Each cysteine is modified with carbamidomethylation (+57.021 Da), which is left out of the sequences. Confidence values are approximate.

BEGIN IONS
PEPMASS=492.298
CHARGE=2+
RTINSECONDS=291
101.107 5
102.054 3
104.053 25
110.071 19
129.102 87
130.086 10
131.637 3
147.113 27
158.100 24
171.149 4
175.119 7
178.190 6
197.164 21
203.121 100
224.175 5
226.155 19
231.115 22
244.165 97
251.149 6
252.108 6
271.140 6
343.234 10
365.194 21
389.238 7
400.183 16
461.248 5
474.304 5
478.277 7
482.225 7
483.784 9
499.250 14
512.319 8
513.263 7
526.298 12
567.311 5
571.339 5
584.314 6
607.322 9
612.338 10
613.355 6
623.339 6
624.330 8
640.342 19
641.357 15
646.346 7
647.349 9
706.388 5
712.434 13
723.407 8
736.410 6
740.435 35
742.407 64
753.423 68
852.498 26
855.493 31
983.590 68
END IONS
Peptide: KIGNVEVPK [0.99]
Formula: C44H78N12O13 | Calculated mass: 982.5811 Da | Intensity explained: 52% | Bonds covered: 7 of 8 | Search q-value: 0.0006 | Residues whose order the peaks leave open: G3-N4
Fragment annotation: y1 at 147.11, y2 at 244.17, y3 at 343.23, y5 at 571.34, y7 at 742.41, y8 at 855.49, b5 at 512.32, b6 at 641.36, b7 at 740.44, y1-H2O at 129.10, y1-NH3 at 130.09, y2-H2O at 226.16, b2-H2O at 224.18, b6-NH3 at 624.33, b7-NH3 at 723.41, a1 at 101.11, a7 at 712.43, prec-NH3^2 at 483.78, prec at 983.59, int. GNV at 271.14, int. GNVE at 400.18, imm(E) at 102.05

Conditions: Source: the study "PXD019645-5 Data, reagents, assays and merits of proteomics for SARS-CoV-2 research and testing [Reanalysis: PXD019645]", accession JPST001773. Proteins were proteolysed with trypsin. MS used: Orbitrap Fusion Lumos.